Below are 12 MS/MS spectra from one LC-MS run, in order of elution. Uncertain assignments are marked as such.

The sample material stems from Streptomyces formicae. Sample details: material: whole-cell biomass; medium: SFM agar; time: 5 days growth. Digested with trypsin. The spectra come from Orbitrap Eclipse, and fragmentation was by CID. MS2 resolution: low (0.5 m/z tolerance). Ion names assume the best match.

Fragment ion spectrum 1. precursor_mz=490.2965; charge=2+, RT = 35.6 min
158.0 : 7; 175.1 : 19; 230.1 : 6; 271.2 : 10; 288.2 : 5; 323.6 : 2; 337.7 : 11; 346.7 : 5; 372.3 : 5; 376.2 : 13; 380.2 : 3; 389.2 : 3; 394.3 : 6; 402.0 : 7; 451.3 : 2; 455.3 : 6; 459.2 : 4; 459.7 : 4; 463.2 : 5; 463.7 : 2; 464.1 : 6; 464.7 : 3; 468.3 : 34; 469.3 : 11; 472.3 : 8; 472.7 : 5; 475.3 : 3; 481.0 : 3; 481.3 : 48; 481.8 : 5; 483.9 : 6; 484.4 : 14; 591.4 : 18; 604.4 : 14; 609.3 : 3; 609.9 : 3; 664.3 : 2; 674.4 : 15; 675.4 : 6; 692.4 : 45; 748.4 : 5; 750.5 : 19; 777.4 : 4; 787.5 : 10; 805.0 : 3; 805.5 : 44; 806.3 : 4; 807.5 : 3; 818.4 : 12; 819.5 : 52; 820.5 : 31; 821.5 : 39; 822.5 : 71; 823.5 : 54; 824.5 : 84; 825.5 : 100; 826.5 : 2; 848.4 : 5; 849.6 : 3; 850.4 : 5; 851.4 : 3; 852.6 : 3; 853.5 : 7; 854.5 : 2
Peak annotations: 175.1 [y1], 271.2 [y2-NH3], 288.2 [y2], 372.3 [y3-NH3], 376.2 [b1], 389.2 [y3], 481.3 [prec-H2O++], 591.4 [b4], 604.4 [y6], 674.4 [b5-H2O], 675.4 [b5-H2O isotope], 692.4 [b5], 787.5 [b6-H2O], 805.5 [b6], 806.3 [b6 isotope]
Match: (tmtpro)-AGTGTLR, 0.40
Neutral mass: 978.578 Da

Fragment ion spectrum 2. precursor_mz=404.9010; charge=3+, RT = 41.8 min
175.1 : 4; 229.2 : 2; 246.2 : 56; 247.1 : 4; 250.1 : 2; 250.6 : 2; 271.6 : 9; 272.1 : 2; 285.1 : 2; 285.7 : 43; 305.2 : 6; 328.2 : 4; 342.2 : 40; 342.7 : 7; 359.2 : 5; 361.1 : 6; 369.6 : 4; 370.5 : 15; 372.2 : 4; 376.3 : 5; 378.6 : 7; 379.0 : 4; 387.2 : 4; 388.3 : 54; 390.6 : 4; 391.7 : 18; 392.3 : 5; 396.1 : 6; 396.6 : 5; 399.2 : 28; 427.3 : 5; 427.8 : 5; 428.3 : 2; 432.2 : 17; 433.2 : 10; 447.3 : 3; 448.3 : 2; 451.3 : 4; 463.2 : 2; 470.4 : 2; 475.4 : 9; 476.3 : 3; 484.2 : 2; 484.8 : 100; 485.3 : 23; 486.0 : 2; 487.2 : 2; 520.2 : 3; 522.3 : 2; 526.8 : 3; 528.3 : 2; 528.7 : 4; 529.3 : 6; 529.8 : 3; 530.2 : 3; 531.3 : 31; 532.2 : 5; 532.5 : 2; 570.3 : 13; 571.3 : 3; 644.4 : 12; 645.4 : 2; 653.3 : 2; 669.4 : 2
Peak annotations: none made
Match: unassigned
Neutral mass: 1211.681 Da

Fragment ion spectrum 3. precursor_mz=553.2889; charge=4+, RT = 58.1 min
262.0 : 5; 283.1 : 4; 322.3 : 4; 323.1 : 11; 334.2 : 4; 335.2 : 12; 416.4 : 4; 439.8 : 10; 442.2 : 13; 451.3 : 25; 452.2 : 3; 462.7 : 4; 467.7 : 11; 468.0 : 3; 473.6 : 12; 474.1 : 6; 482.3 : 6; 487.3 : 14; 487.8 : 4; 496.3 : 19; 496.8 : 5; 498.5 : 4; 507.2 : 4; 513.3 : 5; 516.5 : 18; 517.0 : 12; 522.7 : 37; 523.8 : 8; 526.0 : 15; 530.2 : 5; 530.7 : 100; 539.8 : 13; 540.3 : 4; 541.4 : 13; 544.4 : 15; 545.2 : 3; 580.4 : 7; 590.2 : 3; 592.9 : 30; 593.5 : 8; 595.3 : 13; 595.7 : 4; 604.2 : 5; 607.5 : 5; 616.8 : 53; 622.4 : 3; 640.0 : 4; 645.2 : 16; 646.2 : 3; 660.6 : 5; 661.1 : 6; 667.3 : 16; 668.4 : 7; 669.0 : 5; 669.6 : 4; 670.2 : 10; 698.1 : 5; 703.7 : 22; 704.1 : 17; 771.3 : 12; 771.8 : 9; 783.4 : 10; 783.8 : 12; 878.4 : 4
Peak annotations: none made
Match: not identified
Neutral mass: 2209.126 Da

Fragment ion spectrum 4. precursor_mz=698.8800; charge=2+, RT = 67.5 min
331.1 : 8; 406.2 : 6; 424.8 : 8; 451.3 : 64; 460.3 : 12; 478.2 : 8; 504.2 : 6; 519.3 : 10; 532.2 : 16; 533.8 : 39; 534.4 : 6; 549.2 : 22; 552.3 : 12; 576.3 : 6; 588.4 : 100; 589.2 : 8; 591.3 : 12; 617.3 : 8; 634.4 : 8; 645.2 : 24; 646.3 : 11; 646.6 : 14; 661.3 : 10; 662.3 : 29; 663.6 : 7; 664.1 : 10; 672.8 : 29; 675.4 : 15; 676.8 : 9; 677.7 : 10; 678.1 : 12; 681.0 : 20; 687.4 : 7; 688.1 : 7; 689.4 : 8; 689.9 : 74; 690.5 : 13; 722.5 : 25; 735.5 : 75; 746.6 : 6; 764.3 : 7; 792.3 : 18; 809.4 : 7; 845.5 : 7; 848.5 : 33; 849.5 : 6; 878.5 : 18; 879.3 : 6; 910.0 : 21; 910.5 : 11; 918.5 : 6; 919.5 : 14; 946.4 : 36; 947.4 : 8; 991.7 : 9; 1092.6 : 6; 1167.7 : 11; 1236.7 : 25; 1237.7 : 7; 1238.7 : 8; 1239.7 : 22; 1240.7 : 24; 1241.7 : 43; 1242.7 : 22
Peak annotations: none made
Match: no reliable match
Neutral mass: 1395.745 Da

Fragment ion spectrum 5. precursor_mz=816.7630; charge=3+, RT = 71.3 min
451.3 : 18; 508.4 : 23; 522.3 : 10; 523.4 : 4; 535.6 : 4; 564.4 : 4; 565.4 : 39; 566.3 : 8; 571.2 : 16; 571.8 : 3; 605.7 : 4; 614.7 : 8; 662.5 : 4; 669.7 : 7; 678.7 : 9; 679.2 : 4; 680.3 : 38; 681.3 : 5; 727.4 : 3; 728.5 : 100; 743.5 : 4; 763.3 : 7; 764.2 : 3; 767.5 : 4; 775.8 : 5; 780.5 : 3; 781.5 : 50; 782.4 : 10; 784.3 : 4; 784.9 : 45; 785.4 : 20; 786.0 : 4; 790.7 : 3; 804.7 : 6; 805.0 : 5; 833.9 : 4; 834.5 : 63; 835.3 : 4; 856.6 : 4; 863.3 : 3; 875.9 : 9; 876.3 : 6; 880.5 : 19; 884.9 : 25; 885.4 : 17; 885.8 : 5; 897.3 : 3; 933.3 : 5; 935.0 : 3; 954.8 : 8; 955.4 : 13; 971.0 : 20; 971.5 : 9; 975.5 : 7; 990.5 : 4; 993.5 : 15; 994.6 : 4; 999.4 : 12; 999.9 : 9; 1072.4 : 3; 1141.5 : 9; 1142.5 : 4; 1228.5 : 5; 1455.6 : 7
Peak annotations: none made
Match: unassigned
Neutral mass: 2447.267 Da

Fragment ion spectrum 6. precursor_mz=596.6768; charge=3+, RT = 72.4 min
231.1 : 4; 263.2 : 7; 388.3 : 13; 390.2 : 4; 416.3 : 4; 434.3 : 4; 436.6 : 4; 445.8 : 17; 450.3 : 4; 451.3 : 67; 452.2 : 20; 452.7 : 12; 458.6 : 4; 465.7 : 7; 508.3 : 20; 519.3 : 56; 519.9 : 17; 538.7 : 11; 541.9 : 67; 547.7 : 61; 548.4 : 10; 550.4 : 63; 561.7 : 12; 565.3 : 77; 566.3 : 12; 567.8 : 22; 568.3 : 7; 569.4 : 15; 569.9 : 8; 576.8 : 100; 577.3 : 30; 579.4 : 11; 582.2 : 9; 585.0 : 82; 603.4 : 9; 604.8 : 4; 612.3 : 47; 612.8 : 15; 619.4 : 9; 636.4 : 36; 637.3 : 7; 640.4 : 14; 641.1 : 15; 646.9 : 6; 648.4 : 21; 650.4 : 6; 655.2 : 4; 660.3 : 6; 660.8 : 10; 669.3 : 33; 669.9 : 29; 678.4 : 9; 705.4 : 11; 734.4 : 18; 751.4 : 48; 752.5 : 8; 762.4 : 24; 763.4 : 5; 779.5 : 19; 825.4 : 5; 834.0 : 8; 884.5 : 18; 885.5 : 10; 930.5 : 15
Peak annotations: none made
Match: none found
Neutral mass: 1787.009 Da

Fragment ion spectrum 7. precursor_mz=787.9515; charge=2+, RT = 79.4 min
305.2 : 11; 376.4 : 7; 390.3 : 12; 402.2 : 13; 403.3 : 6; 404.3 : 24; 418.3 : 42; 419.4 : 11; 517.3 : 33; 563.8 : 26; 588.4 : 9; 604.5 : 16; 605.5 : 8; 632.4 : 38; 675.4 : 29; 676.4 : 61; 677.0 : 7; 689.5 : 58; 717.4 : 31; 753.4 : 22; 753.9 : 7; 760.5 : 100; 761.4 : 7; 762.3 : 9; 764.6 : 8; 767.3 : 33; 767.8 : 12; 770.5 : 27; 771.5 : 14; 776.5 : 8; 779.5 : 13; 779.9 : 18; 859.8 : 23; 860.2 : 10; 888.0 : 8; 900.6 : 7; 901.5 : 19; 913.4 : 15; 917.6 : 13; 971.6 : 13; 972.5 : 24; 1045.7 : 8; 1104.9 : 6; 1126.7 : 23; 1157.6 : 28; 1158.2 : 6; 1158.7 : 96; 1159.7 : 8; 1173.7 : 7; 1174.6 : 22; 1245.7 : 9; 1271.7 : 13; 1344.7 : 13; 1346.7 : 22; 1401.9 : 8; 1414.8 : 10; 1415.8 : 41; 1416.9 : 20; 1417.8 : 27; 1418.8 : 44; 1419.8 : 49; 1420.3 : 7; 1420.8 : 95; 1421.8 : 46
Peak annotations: 390.3 [a1], 402.2 [y4], 418.3 [b1], 419.4 [b1 isotope], 604.5 [b2], 605.5 [b2 isotope], 675.4 [b3], 760.5 [a4], 770.5 [b4-H2O], 771.5 [b4-H2O isotope], 900.6 [y8], 971.6 [y9], 1157.6 [y10], 1173.7 [b7]
Match: (tmtpro)-LWAIQQEAVGR, 0.30
Neutral mass: 1573.888 Da

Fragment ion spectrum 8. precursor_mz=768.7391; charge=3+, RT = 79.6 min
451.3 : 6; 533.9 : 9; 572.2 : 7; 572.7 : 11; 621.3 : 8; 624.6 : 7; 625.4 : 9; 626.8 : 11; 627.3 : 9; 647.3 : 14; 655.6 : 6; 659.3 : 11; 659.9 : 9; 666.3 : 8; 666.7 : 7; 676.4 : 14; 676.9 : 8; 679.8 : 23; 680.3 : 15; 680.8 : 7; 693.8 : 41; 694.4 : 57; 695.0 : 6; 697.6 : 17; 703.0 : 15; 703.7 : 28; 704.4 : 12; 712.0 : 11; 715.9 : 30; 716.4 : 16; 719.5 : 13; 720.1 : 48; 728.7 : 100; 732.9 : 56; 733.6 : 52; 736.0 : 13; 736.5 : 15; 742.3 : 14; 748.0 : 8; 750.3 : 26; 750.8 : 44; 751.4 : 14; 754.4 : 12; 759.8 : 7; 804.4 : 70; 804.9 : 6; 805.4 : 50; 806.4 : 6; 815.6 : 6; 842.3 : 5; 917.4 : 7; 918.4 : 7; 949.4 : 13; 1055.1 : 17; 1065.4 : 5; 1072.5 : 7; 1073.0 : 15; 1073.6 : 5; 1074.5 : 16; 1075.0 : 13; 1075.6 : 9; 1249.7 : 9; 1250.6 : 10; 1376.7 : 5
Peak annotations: none made
Match: unidentified
Neutral mass: 2303.195 Da

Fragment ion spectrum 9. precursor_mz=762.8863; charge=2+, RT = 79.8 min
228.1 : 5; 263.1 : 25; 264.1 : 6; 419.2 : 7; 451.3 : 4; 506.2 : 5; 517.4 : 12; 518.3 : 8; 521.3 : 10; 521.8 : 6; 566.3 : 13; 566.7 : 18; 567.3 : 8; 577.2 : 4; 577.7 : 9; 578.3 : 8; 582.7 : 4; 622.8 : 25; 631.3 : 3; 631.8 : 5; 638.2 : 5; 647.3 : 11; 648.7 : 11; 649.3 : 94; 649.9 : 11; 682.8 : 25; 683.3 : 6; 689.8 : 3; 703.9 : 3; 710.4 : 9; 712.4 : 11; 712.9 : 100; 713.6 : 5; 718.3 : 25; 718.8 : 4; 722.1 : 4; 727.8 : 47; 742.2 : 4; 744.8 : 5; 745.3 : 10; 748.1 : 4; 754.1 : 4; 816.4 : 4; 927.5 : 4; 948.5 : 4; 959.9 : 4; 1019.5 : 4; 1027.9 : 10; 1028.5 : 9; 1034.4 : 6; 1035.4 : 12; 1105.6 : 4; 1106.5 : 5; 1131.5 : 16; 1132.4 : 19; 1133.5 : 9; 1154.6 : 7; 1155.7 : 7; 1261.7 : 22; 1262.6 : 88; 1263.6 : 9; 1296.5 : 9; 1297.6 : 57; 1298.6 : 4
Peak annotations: none made
Match: unidentified
Neutral mass: 1523.758 Da

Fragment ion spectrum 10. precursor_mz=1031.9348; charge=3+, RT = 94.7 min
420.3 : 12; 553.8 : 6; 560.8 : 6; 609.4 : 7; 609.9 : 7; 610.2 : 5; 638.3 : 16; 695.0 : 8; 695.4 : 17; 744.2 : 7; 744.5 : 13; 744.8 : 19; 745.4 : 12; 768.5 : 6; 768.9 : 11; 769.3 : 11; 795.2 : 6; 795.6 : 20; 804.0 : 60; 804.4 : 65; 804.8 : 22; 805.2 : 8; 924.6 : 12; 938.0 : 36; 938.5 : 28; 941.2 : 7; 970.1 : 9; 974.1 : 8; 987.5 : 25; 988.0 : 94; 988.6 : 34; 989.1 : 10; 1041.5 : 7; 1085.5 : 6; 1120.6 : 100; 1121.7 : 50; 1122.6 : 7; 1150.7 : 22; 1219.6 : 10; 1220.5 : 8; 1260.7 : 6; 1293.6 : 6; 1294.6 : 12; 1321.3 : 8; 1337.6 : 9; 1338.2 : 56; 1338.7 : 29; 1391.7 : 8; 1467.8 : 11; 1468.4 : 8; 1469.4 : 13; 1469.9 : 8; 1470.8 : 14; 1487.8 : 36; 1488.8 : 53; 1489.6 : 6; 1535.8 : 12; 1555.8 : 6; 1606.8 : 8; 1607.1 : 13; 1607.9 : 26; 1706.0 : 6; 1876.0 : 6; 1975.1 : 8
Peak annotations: none made
Match: no peptide assigned
Neutral mass: 3092.783 Da

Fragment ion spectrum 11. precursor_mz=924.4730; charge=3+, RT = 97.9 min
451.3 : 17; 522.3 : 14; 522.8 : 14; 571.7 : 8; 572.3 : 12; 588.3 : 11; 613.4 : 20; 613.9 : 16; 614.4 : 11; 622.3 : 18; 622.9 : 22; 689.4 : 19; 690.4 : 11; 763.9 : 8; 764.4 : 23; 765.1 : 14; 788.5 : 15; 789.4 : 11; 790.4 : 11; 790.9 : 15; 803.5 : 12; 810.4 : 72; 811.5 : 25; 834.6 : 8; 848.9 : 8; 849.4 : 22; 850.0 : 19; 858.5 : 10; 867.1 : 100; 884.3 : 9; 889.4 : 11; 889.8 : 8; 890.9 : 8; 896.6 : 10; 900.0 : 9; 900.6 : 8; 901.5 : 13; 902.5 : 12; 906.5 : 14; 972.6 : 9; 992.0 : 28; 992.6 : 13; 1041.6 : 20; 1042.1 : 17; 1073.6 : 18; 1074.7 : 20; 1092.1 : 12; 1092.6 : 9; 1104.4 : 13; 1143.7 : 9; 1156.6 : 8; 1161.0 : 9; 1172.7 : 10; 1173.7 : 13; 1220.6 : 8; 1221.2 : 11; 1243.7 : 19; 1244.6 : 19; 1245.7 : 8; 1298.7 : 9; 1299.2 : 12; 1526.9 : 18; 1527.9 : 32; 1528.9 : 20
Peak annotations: none made
Match: not identified
Neutral mass: 2770.397 Da

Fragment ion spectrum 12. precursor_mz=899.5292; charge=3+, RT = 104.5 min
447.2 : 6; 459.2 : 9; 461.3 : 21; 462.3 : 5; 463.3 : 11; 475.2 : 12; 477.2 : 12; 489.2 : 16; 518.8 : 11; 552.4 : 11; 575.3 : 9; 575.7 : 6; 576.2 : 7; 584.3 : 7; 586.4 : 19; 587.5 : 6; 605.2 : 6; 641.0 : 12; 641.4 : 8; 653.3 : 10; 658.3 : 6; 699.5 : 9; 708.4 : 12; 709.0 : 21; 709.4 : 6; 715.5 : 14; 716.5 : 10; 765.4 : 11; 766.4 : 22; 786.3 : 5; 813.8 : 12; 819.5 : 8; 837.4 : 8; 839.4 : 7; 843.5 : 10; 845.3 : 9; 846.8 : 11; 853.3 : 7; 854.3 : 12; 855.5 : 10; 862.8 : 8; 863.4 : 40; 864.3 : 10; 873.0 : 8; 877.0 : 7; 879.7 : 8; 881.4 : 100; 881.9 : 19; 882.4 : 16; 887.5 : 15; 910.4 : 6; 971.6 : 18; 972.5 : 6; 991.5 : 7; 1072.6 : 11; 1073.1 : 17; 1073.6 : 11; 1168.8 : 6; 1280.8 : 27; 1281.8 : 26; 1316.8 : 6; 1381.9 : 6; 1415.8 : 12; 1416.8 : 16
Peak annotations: none made
Match: none found
Neutral mass: 2695.566 Da